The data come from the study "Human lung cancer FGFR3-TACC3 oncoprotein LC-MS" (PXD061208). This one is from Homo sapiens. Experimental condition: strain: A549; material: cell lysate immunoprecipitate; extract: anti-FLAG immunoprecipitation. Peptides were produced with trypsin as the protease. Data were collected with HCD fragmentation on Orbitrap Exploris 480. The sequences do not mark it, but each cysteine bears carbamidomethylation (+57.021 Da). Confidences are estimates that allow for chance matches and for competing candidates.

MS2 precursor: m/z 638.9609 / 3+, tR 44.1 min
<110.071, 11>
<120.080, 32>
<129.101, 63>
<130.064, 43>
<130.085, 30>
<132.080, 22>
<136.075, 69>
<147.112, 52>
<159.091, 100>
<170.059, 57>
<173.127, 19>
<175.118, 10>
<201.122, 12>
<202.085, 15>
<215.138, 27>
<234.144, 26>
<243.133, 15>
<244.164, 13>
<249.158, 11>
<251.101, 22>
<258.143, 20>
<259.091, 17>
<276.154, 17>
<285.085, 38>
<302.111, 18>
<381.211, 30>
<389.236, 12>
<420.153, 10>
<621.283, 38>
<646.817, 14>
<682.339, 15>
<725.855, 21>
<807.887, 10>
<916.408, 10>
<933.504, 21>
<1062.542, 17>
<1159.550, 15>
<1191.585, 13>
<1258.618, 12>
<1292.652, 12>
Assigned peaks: y1 (147.11) | y2 (276.15) | y3 (389.24) | y8 (933.50) | y9 (1062.54) | y10 (1191.59) | y11++ (646.82) | y12++ (682.34) | y13++ (725.86) | b2 (302.11) | y1-H2O (129.10) | y1-NH3 (130.09) | y2-H2O (258.14) | int. LE-CO (215.14) | int. LE (243.13) | int. YS (251.10) | int. EE (259.09) | Imm-Y (136.08) | Imm-W (159.09)
Peptide call: WDYSATEEGMKEVLEK
Match probability: 99%
Calculated mass: 1913.8717 Da
Mass error: -5.6 ppm
Intensity explained: 56%
Bond coverage: 10 of 15
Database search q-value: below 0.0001
Protein match: Lariat debranching enzyme (DBR1, Q9UK59)
Neutral mass: 1913.861 Da